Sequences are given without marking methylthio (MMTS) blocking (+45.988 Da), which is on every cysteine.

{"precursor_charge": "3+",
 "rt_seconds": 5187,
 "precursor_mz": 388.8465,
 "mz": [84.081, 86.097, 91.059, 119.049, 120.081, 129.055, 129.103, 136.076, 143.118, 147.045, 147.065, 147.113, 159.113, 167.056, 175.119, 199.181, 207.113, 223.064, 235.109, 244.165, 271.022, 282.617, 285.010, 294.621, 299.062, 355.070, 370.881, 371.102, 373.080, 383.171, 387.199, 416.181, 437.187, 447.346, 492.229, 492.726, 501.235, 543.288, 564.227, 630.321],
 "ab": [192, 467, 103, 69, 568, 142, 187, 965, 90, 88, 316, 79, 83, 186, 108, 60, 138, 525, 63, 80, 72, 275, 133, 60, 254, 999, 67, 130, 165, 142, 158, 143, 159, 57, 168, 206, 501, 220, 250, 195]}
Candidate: YGIPEPPEPK, carrying a calcium ion in place of two protons (+37.947 Da) at an undetermined site (outside chance, 35%)
Measured neutral mass: 1163.518 Da
Peak annotations:
136.076 imm Y
501.235 y9²⁺
86.097 imm L/I
492.726 y9-NH3²⁺
84.081 imm K-NH3
129.103 y1-H2O
492.229 y9-H2O²⁺
416.181 y7²⁺
383.171 p-NH3³⁺
244.165 y2
147.113 y1

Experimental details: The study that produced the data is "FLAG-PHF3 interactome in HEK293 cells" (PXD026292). The sample was obtained from Homo sapiens. Sample conditions: strain: HEK293T; material: cells (anti-FLAG immunoprecipitate); treatment: empty vector control; time: 48 h after transfection; extract: glycine eluate, trypsin digest. The enzyme used for digestion was trypsin. Mass spectrometer: Q Exactive. Fragmentation method: HCD.